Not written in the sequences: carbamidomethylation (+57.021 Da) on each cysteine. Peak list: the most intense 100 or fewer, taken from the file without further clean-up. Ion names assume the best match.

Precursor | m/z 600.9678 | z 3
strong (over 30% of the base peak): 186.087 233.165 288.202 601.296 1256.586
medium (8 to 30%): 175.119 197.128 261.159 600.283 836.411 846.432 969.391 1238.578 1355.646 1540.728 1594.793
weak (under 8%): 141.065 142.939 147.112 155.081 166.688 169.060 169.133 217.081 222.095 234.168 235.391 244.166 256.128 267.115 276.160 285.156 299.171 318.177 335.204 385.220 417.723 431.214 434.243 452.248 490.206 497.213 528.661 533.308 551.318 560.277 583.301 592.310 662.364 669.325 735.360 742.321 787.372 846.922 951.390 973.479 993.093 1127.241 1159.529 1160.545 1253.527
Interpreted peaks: 175.119 y1 | 288.202 y2 | 735.360 y7 | 836.411 y8 | 973.479 y9 | 1159.529 y11 | 1256.586 y12 | 1355.646 y13 | 1540.728 y15 | 261.159 b2 | 318.177 b3 | 385.220 y3-H2O | 1238.578 y12-H2O | 669.325 y13-H2O++ | 233.165 a2 | 169.133 int VP-CO | 186.087 int GQ | 197.128 int VP | 217.081 int TN[+0.9840] | 285.156 int GQV | 299.171 int LGQ | 234.168 a2 M+1
Match: FLGQVPADHTSGSTN[+0.9840]IR - very strong, 98%
Mods: deamidation on N15; Formula: C77H121N23O27; Calculated monoisotopic mass: 1799.8802 Da; Precursor mass error: +0.7 ppm; Explained intensity: 71%; Bond coverage: 10 of 16; Observed mass: 1799.882 Da; Order not fixed by the main ion series: F1-L2, A7-D8, S11-N15

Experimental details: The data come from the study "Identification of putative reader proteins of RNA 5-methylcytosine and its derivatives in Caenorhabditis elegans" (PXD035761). organism=Caenorhabditis elegans. Whole-worm lysate pulldown with biotinylated modified RNA baits; TCEP reduction, iodoacetamide alkylation, Lys-C/trypsin digestion, C18 desalting; nano RP-LC (50 cm EASY-Spray C18, 4 h gradient) on Q Exactive, DDA top-15 HCD; MaxQuant, iBAQ. Sample conditions: material: whole worm lysate, RNA bait pulldown; time: gravid adult; medium: NGM plates with E. coli HB101. Proteolysis: trypsin. Acquired on Q Exactive. The peak lists were processed by MaxQuant, which moves fragments of known charge to their 1+ m/z.